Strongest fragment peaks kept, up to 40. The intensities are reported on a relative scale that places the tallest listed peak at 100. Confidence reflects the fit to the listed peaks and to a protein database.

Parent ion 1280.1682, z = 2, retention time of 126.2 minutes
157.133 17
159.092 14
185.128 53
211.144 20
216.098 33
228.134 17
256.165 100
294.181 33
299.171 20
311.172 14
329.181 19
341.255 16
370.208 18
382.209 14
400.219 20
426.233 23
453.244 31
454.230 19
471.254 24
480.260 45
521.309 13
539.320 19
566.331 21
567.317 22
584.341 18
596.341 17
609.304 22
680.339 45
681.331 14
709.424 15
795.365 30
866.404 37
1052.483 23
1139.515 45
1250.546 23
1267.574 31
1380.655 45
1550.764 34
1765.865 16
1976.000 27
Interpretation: IAALNTPLSQGIIQSWADAEWFK - near certain, 99%
Modified residues: none
Formula: C119H179N29O34
Calculated mass: 2558.3169 Da
Explained intensity: 85%
Bond coverage: 15 of 22
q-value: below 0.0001
Protein match: Aconitate hydratase B (acnB, A0AAI8QH17)
Protein positions: 143-165
Precursor neutral mass: 2558.322 Da
Order taken from the database: I1-A2, L4-T6, P7-L8, S9-Q10, G11-I12, F22-K23
Ions assigned: a2 157.133, imm W 159.092, b2 185.128, int PL 211.144, int NT 216.098, int LN 228.134, b3 256.165, y2 294.181, int ALN 299.171, int LNT-H2O 311.172, int LNT 329.181, int AALN 370.208, int ALNT 400.219, int LNTP 426.233, y3 480.260, b6-H2O 566.331, b6-NH3 567.317, b6 584.341, int PLSQGI 596.341, y4 609.304, y5 680.339, y6 795.365, y7 866.404, y8 1052.483, y9 1139.515, y10-NH3 1250.546, y10 1267.574, y11 1380.655, y13 1550.764, y15 1765.865, y17 1976.000

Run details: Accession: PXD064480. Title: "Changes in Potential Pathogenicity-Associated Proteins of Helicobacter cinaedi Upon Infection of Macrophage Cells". The sample is from Helicobacter cinaedi CCUG 18818 = ATCC BAA-847. Sample details: strain: ATCC BAA-847. Protein digestion was performed with trypsin. The instrument was Q Exactive HF.